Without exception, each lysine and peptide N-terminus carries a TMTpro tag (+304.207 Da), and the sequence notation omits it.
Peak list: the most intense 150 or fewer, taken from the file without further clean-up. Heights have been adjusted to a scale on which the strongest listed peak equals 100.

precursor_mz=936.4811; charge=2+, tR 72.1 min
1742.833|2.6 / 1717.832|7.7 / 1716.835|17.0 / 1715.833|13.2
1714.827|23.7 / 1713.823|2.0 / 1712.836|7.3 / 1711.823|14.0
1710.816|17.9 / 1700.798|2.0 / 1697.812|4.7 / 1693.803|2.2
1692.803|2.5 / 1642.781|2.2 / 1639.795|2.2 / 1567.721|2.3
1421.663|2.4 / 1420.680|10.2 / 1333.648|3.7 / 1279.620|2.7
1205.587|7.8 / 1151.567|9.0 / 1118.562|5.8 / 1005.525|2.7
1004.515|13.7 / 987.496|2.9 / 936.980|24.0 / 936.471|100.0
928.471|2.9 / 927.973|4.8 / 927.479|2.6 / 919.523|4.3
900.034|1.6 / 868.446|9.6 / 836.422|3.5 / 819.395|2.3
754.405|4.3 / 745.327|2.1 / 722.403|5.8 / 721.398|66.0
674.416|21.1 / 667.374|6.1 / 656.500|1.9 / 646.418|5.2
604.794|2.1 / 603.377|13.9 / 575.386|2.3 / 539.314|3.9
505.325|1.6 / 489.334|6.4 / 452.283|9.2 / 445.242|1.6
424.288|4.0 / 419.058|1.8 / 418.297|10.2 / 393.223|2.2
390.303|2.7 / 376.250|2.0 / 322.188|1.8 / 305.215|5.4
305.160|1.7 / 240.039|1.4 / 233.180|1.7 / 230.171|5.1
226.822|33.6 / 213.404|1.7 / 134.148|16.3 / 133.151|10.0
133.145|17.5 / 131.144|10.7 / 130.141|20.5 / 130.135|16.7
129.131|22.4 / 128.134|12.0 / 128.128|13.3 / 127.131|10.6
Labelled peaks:
322.188,y(2) +FR
393.223,y(3) +A
721.398,y(7)
836.422,y(8) +D
1004.515,y(10) +PA
1118.562,y(11) +N
1205.587,y(12) +S
1333.648,y(13) +Q
1420.680,y(14) +S
452.283,b(1) +F
539.314,b(2) +S
667.374,b(3) +Q
754.405,b(4) +S
868.446,b(5) +N
1151.567,b(8) +PAD
1279.620,b(10) +GA
305.160,y(2)-NH3
819.395,y(8)-NH3
987.496,y(10)-NH3
424.288,a(1)
927.479,p-H2O++
927.973,p-NH3++
305.215,tag ion
127.131,reporter ion
128.128,reporter ion
128.134,reporter ion
129.131,reporter ion
130.135,reporter ion
130.141,reporter ion
131.144,reporter ion
133.145,reporter ion
133.151,reporter ion
134.148,reporter ion
722.403,y(7) 13C
928.471,p-NH3++ 13C
1005.525,y(10) 13C
Shortlist: {"FSQSNPADGALSAFR": "99%"}
Formula: C76[13C]7H127N21[15N]2O26; Calculated mass: 1870.9498 Da; Cleavages seen: 10 of 14; Protein: Transport protein involved in the [Fe-S] cluster assembly (sufD, Q6MRA4); Measured neutral mass: 1870.948 Da; Residues the ladder does not order: P6-A7, G9-A10, L11-S12, F14-R15

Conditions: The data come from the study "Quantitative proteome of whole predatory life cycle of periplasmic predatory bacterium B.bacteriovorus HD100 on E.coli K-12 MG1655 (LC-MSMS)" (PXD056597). The sample was sourced from Bdellovibrio bacteriovorus HD100. Sample conditions: strain: HD100 and K-12 MG1655; material: cell pellet; genotype: wild type; medium: Ca/HEPES buffer. The peptides result from digestion with trypsin. Recorded on Orbitrap Fusion Lumos.